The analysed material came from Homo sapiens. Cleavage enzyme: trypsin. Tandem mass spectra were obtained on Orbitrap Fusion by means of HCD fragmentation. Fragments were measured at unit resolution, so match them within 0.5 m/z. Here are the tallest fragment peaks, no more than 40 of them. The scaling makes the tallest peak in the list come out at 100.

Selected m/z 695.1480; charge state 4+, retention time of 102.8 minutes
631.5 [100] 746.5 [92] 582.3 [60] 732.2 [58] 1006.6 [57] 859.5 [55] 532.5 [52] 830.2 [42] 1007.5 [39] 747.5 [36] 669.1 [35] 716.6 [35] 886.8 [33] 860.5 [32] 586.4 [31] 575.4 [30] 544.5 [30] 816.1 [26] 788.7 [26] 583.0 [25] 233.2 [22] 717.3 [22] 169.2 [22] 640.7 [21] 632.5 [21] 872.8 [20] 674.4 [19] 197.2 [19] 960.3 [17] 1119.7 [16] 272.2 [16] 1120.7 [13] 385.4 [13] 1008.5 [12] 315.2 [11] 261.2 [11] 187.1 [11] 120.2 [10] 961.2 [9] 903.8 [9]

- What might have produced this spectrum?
  RLSFAVPFREMKPVIFLDVFLPR
P(correct): 99%

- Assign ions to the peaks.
  120.2 Imm-F; 272.2 y2; 385.4 y3; 532.5 y4; 575.4 b5; 631.5 y5; 632.5 y5+i; 640.7 b16³⁺; 674.4 b6; 716.6 b18³⁺; 732.2 b12²⁺; 746.5 y6; 747.5 y6+i; 830.2 b14²⁺; 859.5 y7; 860.5 y7+i; 886.8 b15²⁺; 960.3 b16²⁺; 1006.6 y8; 1007.5 y8+i; 1119.7 y9; 1120.7 y9+i

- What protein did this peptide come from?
  DNA-dependent protein kinase catalytic subunit (PRKDC, P78527), residues 891 to 913.